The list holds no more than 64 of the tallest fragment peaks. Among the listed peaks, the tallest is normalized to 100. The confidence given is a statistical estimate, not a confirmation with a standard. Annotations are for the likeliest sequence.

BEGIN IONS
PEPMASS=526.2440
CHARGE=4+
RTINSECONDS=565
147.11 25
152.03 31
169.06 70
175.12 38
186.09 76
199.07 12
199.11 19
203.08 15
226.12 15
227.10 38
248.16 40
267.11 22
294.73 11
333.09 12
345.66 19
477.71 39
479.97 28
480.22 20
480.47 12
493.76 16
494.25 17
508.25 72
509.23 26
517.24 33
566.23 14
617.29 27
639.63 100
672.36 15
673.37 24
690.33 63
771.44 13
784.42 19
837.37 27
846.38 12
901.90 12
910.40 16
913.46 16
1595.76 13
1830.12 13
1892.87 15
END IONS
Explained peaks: 147.11: y1 +K | 248.16: y2 +T | 690.33: y6 | 345.66: y6²⁺ | 910.40: y15²⁺ | 639.63: y16³⁺ +P | 479.97: y16⁴⁺ | 186.09: b2 +GQ | 837.37: y14-NH3²⁺ | 901.90: y15-NH3²⁺ | 169.06: b2-NH3 | 199.11: internal-PE-CO | 226.12: internal-QP | 227.10: internal-PE | 480.22: y16⁴⁺ 13C
Peptide: GQPENEEKEENKPSEETK
Reliability: 0.90
Not ruled out: none found
Mods: none; Mass error: +1.0 ppm; Cleavages seen: 5 of 17; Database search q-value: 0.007; Protein match: Heterochromatin protein 1-binding protein 3 (HP1BP3, Q08DU9); Position in protein: 98-115; Protein's organism: Bos taurus; Observed mass: 2100.947 Da

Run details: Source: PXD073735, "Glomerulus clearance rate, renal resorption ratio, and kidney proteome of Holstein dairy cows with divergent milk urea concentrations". The material is from Bos taurus. Conditions of this sample: strain: German Holstein; material: kidney cortex and medulla; medium: total mixed ration, 15% crude protein. Protease for the digest: trypsin. Data were collected on Q Exactive HF.